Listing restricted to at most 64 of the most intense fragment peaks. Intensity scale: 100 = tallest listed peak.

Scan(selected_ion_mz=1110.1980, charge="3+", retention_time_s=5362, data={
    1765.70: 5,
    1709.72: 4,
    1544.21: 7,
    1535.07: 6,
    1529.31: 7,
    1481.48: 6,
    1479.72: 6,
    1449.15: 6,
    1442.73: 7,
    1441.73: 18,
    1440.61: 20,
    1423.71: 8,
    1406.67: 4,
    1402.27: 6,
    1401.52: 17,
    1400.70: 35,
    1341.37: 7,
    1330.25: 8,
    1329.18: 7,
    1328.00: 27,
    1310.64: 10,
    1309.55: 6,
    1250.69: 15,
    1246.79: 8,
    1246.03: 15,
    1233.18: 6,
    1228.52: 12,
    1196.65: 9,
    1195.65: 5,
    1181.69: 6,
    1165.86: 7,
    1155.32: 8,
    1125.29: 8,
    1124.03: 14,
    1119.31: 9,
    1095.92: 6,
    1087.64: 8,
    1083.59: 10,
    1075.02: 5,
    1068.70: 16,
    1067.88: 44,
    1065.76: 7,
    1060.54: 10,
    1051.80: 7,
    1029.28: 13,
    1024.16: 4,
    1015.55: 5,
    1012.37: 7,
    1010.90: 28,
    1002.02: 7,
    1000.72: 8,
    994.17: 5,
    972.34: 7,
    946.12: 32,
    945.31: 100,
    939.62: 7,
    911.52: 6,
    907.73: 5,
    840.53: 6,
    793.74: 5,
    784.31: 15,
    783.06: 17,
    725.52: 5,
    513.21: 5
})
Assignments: y12^2 = 725.52 | y13^2 +N(+0.98) = 783.06 | y16^2 +PNL = 945.31 | y17^2 +M = 1010.90 | y18^2 +N = 1067.88 | y19^2 +L = 1124.03 | y26^3 = 1029.28 | b7 = 840.53 | b10 +EIL = 1195.65 | b11 +N = 1309.55 | b12 +M = 1440.61 | b5-NH3 = 513.21 | b12-NH3 = 1423.71 | b18-H2O^2 = 1060.54 | b12 iso1 = 1441.73
Sequence: DQQSAFYEILNMPNLN(+0.98)EEQRN(+0.98)GFIQSLK [possible]; or DQQSAFYEILNMPNLNEEQ(+0.98)RN(+0.98)GFIQSLK [unlikely]; or DQQSAFYEILNMPN(+0.98)LNEEQRN(+0.98)GFIQSLK [unlikely]; or DQQSAFYEILNMPNLNEEQRN(+0.98)GFIQ(+0.98)SLK [unlikely]
Precursor neutral mass: 3327.572 Da

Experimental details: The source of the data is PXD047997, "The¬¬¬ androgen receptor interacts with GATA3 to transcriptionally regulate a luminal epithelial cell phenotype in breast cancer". The sample was obtained from Homo sapiens. Sample details: material: breast cancer cell line chromatin; extract: chromatin immunoprecipitation (RIME). Proteolysis: trypsin. Mass spectrometer: LTQ Orbitrap Velos. Fragmentation method: CID. Fragment tolerance: 0.5 m/z.